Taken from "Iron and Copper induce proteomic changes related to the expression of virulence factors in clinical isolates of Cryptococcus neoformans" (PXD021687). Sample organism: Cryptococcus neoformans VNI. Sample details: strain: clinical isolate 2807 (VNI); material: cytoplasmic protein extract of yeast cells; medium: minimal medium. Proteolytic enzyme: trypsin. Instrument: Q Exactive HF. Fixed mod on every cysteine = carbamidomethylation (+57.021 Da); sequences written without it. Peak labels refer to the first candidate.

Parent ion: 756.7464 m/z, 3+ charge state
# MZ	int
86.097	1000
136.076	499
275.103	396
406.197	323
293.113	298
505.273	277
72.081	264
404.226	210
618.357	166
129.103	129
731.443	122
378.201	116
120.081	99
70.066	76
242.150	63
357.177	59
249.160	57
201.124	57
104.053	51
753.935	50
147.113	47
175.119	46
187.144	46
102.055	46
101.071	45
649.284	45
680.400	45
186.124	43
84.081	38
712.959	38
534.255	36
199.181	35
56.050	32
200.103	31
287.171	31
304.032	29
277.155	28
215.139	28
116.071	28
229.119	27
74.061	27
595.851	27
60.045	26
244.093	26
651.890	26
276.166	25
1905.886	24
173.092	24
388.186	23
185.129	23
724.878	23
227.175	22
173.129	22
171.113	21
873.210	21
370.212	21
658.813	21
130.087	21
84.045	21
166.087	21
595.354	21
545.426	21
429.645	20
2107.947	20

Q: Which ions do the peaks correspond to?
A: 175.119 is y1 | 276.166 is y2 | 404.226 is y4 | 505.273 is y5 | 618.357 is y6 | 731.443 is y7 | 595.354 is y12^2 | 651.890 is y13^2 | 680.400 is y14^2 | 753.935 is y15^2 | 293.113 is b2 | 406.197 is b3 | 534.255 is b4 | 649.284 is b5 | 275.103 is b2-H2O | 388.186 is b3-H2O | 724.878 is b13-H2O^2 | 102.055 is a1 | 378.201 is a3 | 171.113 is int. GL | 173.092 is int. TA | 185.129 is int. AL | 186.124 is int. GK | 187.144 is int. LT-CO | 199.181 is int. LI-CO | 201.124 is int. DL-CO | 215.139 is int. LT | 227.175 is int. LI | 229.119 is int. DL | 242.150 is int. LQ | 244.093 is int. QD | 249.160 is int. YL-CO | 277.155 is int. YL | 287.171 is int. TGK | 357.177 is int. LQD | 60.045 is S immonium | 74.061 is T immonium | 84.045 is Q-NH3 immonium | 84.081 is K-NH3 immonium | 86.097 is L/I immonium | 101.071 is Q immonium | 120.081 is F immonium | 136.076 is Y immonium | 595.851 is y12^2 13C

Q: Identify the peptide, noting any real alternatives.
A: (+42.01)-SYLQDLFGLTGKTALITGATR, firm, 99%

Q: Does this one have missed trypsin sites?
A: 1 found, after K12.

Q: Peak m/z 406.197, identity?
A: m/z 406.197 = b3; the first 3 residues (SYL), charge 1+.

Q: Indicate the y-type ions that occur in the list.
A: y1, y2, y4, y5, y6, y7, y12, y13, y14 and y15.